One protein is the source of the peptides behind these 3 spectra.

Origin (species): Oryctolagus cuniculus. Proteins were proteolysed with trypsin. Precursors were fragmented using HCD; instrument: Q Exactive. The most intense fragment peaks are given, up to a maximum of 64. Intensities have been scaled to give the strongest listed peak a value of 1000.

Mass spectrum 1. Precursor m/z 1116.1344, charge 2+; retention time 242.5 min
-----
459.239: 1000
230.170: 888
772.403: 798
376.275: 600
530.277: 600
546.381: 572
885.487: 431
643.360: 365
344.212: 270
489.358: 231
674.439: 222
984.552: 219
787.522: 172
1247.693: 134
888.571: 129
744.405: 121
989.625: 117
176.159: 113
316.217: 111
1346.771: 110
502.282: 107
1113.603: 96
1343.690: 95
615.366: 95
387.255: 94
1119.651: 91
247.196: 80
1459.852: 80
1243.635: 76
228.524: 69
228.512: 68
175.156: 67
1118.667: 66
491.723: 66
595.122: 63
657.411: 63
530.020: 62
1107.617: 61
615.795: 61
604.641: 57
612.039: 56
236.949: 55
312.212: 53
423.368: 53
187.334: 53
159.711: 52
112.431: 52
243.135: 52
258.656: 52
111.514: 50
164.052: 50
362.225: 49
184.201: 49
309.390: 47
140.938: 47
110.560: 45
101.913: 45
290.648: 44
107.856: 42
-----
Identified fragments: 230.17 = intact tag, 243.14 = int(LE), 316.22 = a1, 344.21 = b1, 376.28 = y1, 459.24 = b2, 489.36 = y2, 502.28 = a3, 530.28 = b3, 546.38 = y3, 615.37 = a4, 643.36 = b4, 657.41 = y4-NH3, 674.44 = y4, 744.41 = a5, 772.40 = b5, 787.52 = y5, 885.49 = b6, 888.57 = y6, 984.55 = b7, 989.63 = y7, 1107.62 = parent-NH3++, 1113.60 = b8, 1118.67 = y8, 1247.69 = y9, 1343.69 = b10, 1346.77 = y10, 1459.85 = y11
Possible peptides:
1. (tmt)-NDALELVEETTLQGLK(tmt) (prob. 0.99)

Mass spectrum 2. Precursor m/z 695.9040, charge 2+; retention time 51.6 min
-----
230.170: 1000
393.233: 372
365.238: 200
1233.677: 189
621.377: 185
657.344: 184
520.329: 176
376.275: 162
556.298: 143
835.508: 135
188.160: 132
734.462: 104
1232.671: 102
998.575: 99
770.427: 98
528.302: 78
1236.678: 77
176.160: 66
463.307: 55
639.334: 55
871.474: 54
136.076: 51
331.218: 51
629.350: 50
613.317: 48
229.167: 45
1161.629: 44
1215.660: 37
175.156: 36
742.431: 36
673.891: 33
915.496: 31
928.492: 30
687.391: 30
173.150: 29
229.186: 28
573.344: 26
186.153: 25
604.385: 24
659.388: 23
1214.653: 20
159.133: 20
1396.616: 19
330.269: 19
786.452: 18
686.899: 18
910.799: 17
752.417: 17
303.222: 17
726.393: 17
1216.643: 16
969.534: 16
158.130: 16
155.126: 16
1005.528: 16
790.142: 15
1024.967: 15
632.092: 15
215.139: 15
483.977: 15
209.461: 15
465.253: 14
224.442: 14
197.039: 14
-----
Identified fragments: 136.08 = imm. Y, 215.14 = int(TL), 230.17 = intact tag, 365.24 = a1, 376.28 = y1, 393.23 = b1, 463.31 = y2, 520.33 = y3, 528.30 = a2, 556.30 = b2, 621.38 = y4, 629.35 = a3, 639.33 = b3-H2O, 657.34 = b3, 686.90 = parent-H2O++, 687.39 = parent-NH3++, 734.46 = y5, 742.43 = a4, 752.42 = b4-H2O, 770.43 = b4, 835.51 = y6, 871.47 = b5, 928.49 = b6, 998.58 = y7
Possible peptides:
1. (tmt)-YYTLTGSK(tmt) (prob. 0.99)

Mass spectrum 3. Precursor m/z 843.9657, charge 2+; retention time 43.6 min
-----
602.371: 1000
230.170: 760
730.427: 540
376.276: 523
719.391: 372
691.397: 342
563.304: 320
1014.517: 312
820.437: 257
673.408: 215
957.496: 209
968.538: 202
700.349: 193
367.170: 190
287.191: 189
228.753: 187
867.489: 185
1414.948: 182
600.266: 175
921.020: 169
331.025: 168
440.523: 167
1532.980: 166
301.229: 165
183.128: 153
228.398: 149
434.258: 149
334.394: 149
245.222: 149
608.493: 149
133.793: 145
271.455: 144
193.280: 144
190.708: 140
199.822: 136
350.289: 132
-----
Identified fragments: 230.17 = intact tag, 287.19 = b1, 367.17 = int(THGA), 376.28 = y1, 434.26 = b2, 563.30 = b3, 602.37 = y3, 673.41 = y4, 691.40 = a5, 719.39 = b5, 730.43 = y5, 820.44 = b6, 867.49 = y6, 957.50 = b7, 968.54 = y7, 1014.52 = b8
Possible peptides:
1. (tmt)-GFEGVTHGAPEK(tmt) (prob. 0.99)

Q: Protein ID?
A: Very long-chain specific acyl-CoA dehydrogenase, mitochondrial (ACADVL, G1SS41).

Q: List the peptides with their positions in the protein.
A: NDALELVEETTLQGLK (121-136), YYTLTGSK (239-246), GFEGVTHGAPEK (286-297).

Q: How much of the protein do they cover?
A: The peptides include 36 of the 746 residues of the protein (5%).